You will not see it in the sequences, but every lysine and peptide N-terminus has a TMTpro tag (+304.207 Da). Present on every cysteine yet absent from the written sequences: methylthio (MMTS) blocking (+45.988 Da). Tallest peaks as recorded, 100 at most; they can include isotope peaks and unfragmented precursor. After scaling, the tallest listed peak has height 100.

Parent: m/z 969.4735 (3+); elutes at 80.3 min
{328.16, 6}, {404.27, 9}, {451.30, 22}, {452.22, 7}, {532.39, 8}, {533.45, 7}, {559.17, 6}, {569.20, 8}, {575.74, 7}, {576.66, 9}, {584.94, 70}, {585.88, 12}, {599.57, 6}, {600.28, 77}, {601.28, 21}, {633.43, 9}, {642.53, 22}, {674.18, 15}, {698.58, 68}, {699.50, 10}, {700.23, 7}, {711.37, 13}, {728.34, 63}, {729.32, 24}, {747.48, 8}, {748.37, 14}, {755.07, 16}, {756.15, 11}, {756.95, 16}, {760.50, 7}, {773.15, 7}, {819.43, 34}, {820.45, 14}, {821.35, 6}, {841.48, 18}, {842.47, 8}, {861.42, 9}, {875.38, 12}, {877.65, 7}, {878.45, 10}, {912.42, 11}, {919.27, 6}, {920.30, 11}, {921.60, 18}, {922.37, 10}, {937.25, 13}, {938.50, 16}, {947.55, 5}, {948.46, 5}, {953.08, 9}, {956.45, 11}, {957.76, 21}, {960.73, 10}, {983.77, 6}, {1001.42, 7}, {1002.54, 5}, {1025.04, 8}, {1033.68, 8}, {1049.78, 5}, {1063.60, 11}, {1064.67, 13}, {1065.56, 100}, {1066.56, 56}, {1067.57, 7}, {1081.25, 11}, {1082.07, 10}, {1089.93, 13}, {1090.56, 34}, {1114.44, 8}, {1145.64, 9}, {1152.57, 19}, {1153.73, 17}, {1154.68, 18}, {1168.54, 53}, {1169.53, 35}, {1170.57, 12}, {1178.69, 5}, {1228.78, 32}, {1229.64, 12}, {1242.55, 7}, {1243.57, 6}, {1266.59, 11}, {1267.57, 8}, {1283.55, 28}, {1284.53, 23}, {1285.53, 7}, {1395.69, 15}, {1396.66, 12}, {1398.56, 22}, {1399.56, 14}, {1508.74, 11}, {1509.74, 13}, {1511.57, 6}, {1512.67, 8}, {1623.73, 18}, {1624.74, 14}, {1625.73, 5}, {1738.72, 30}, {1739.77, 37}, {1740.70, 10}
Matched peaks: 451.30 -> y1 +K | 600.28 -> y2 +C | 728.34 -> y3 +Q | 841.48 -> y4 +L | 956.45 -> y5 +D | 1168.54 -> y7 +PD | 584.94 -> y7++ | 1283.55 -> y8 +D | 642.53 -> y8++ | 1398.56 -> y9 +D | 1511.57 -> y10 +L | 921.60 -> y13++ +SNE | 404.27 -> b1 +V | 532.39 -> b2 +Q | 633.43 -> b3 +T | 748.37 -> b4 +D | 819.43 -> b5 +A | 1065.56 -> b7 +FV | 1152.57 -> b8 +S | 1266.59 -> b9 +N | 1395.69 -> b10 +E | 698.58 -> b10++ | 1508.74 -> b11 +L | 755.07 -> b11++ | 1738.72 -> b13 +DD | 1033.68 -> b16++ +PDD | 1089.93 -> b17++ +L | 1228.78 -> b19++ +QC | 747.48 -> y10-H2O++ | 912.42 -> y13-H2O++ | 948.46 -> b6-H2O | 938.50 -> a6 or y5-H2O | 1623.73 -> b12 or y11-NH3 | 452.22 -> y1 13C | 601.28 -> y2 13C | 729.32 -> y3 13C | 820.45 -> b5 13C | 842.47 -> y4 13C | 1066.56 -> b7 13C | 1153.73 -> b8 13C | 1169.53 -> y7 13C | 1267.57 -> b9 13C | 1284.53 -> y8 13C | 1396.66 -> b10 13C | 1399.56 -> y9 13C | 1509.74 -> b11 13C | 1739.77 -> b13 13C
Best match: VQTDAFVSNELDDPDDLQCK
Assignment confidence: 0.99
PTMs: only the fixed ones | Elemental formula: C111[13C]14H198N26[15N]4O44S2 | Matched intensity: 69% | Bond coverage: 17 of 19 | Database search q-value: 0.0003 | Protein's organism: Homo sapiens | Measured neutral mass: 2905.399 Da | Residues the ladder does not order: F6-V7, P14-D15

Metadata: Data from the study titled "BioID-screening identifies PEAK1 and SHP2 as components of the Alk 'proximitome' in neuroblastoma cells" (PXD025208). This sample is of Homo sapiens origin. The proteins had been digested by trypsin. The spectra come from Orbitrap Fusion Lumos, and fragmentation was by CID. Fragment tolerance: 0.5 m/z.